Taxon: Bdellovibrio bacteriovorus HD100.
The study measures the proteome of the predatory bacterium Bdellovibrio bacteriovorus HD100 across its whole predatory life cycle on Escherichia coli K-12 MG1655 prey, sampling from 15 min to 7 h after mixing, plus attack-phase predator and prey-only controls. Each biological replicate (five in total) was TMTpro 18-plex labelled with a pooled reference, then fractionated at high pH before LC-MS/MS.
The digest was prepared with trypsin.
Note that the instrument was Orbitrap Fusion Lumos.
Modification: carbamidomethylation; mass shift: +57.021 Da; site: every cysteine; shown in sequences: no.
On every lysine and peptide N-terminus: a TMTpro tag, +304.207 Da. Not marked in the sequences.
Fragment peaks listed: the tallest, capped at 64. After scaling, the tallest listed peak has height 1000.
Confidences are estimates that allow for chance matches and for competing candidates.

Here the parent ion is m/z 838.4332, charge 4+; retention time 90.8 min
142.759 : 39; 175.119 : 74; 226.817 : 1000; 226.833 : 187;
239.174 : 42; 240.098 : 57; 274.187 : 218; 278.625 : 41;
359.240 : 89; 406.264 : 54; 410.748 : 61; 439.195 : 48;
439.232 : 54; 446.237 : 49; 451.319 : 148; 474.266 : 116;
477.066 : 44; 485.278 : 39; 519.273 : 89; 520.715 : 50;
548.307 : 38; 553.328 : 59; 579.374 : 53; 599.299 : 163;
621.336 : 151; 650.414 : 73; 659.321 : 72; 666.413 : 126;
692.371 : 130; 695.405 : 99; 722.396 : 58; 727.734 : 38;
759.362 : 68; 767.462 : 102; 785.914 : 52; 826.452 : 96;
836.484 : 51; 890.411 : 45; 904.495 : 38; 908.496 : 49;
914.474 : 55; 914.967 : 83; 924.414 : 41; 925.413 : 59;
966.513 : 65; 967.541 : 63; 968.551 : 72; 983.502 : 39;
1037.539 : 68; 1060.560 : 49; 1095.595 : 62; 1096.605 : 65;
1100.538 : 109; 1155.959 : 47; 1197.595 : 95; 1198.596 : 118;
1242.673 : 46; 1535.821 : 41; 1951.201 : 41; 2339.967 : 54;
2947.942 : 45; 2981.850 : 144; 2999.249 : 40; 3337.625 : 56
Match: TFLTAEQFQQAQEILTPPLMTPDGDVR - 0.99
Modified residues: only the fixed ones
Molecular formula: C143[13C]7H237N35[15N]2O47S
Calculated mass: 3349.7189 Da
Share of listed intensity explained: 28%
Backbone bonds with an ion: 14 of 26
Measured neutral mass: 3349.704 Da
Interpreted peaks:
142.759 : 39 unknown; 175.119 : 74 y1; 226.817 : 1000 unknown; 226.833 : 187 unknown;
239.174 : 42 unknown; 240.098 : 57 unknown; 274.187 : 218 y2; 278.625 : 41 unknown;
359.240 : 89 unknown; 406.264 : 54 b1; 410.748 : 61 unknown; 439.195 : 48 unknown;
439.232 : 54 unknown; 446.237 : 49 y4; 451.319 : 148 unknown; 474.266 : 116 unknown;
477.066 : 44 unknown; 485.278 : 39 unknown; 519.273 : 89 unknown; 520.715 : 50 unknown;
548.307 : 38 unknown; 553.328 : 59 b2; 579.374 : 53 unknown; 599.299 : 163 y11 2+;
621.336 : 151 unknown; 650.414 : 73 unknown; 659.321 : 72 unknown; 666.413 : 126 b3;
692.371 : 130 unknown; 695.405 : 99 unknown; 722.396 : 58 unknown; 727.734 : 38 unknown;
759.362 : 68 y7; 767.462 : 102 b4; 785.914 : 52 unknown; 826.452 : 96 unknown;
836.484 : 51 unknown; 890.411 : 45 y8; 904.495 : 38 unknown; 908.496 : 49 unknown;
914.474 : 55 unknown; 914.967 : 83 unknown; 924.414 : 41 unknown; 925.413 : 59 unknown;
966.513 : 65 unknown; 967.541 : 63 b6; 968.551 : 72 b6 isotope; 983.502 : 39 unknown;
1037.539 : 68 unknown; 1060.560 : 49 unknown; 1095.595 : 62 b7; 1096.605 : 65 b7 isotope;
1100.538 : 109 y10; 1155.959 : 47 unknown; 1197.595 : 95 y11; 1198.596 : 118 y11 isotope;
1242.673 : 46 b8; 1535.821 : 41 unknown; 1951.201 : 41 unknown; 2339.967 : 54 unknown;
2947.942 : 45 unknown; 2981.850 : 144 unknown; 2999.249 : 40 unknown; 3337.625 : 56 unknown